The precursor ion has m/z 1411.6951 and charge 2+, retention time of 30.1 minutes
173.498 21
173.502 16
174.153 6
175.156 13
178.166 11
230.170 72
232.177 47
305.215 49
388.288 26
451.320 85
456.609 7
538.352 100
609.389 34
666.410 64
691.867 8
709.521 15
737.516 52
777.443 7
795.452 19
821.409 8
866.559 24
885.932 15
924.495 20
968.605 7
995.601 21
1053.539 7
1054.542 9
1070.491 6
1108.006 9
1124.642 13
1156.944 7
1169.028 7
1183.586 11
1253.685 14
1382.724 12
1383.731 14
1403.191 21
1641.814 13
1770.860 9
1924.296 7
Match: [TMTpro]-K[TMTpro]EEEEEEEEEEEGASK[TMTpro]
Match confidence: 99%
Modified residues: a TMTpro tag on the N-terminus, a TMTpro tag on K1 and a TMTpro tag on K16 | Elemental formula: C99[13C]21H191N21[15N]6O49 | Calculated mass: 2821.3811 Da | Intensity explained: 65% | Protein's organism: Rattus norvegicus | Stretches of unproven order: none
Labelled peaks: whole tag 305.215; y1 451.320; y2 538.352; y3 609.389; y4 666.410; a1 709.521; b1 737.516; y5-18 777.443; y5 795.452; b2 866.559; y6 924.495; b3 995.601; y7 1053.539; y7 isotope 1054.542; b12-17(2+) 1070.491; b4 1124.642; b5 1253.685; b6 1382.724; b6 isotope 1383.731; precursor-17(2+) 1403.191

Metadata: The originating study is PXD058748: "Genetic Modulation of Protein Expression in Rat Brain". The sample comes from Rattus norvegicus. Sample details: material: whole brain. The proteins were cleaved with trypsin. Peptides were fragmented with HCD and the spectra were recorded on Orbitrap Fusion.